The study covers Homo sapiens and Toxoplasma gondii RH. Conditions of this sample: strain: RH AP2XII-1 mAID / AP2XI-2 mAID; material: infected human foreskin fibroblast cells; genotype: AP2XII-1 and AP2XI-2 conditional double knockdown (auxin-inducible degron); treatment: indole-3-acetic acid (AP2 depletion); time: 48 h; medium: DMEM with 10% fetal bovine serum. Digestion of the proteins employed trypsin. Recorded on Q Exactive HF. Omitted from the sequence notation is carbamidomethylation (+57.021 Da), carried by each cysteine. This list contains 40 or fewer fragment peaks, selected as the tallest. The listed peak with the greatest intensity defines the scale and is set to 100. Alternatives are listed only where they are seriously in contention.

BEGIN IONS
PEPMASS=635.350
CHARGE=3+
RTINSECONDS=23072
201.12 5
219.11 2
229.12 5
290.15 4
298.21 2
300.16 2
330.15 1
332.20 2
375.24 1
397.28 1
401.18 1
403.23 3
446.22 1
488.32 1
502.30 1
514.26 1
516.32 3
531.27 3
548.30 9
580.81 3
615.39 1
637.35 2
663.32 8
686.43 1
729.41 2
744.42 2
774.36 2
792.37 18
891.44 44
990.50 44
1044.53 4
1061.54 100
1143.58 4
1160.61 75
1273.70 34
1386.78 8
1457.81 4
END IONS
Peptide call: VEAFALLVAVVEDMNKR [0.99]
Calculated monoisotopic mass: 1903.0237 Da; Bond coverage: 12 of 16; Protein match: HEAT repeat-containing protein (BN1205_026320, B6KJ39); Position in protein: 188-204; Observed mass: 1903.028 Da; Stretches of unproven order: V1-E2, M14-R17
Peak identities:
548.30 y4
663.32 y5
792.37 y6
891.44 y7
446.22 y7^2
990.50 y8
1061.54 y9
531.27 y9^2
1160.61 y10
580.81 y10^2
1273.70 y11
637.35 y11^2
1386.78 y12
1457.81 y13
729.41 y13^2
229.12 b2
300.16 b3
744.42 b7
774.36 y6-18
1143.58 y10-17
201.12 a2
219.11 int. AF
290.15 int. AFA
298.21 int. ALL
332.20 int. FAL
397.28 int. ALLV
403.23 int. AFAL